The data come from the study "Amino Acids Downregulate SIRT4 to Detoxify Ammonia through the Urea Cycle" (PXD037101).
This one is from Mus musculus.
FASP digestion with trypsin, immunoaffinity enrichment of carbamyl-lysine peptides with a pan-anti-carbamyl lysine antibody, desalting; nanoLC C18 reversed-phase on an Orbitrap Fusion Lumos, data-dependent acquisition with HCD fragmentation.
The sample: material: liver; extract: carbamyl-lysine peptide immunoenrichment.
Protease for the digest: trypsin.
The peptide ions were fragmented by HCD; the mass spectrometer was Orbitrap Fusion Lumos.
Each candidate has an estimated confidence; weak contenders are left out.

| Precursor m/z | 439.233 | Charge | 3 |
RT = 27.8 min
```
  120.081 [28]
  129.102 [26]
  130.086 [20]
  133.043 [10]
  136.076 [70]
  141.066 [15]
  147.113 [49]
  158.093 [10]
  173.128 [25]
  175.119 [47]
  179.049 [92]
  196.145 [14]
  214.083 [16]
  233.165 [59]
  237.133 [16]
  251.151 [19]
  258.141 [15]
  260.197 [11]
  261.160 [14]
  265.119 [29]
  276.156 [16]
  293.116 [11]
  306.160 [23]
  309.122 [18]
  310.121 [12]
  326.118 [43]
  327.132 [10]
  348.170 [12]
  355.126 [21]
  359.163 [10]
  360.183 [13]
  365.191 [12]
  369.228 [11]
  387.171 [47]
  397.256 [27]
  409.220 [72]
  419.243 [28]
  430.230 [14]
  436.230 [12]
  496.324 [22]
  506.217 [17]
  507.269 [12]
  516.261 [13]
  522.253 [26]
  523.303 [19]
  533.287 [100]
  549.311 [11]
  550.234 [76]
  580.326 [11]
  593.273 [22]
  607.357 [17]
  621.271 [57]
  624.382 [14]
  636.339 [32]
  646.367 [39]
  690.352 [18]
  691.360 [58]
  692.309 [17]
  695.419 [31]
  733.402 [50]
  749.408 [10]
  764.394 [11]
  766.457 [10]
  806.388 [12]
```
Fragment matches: 550.234 b5, 136.076 imm(Y), 621.271 b6, 147.113 y1, 387.171 b4, 695.419 y6, 397.256 y3, 129.102 y1-H2O, 496.324 y4, 593.273 a6, 130.086 y1-NH3, 692.309 b7, 607.357 y5-NH3, 141.066 b2-CH4SO, 624.382 y5, 436.230 int. AQVH, 365.191 int. QVH, 260.197 y2, 766.457 y7
Proposed peptide: M[Oxidation]GVT[Dehydrated]YAAQVHLK
P(correct): 0.80
Alternatives: nothing close
Neutral mass: 1314.677 Da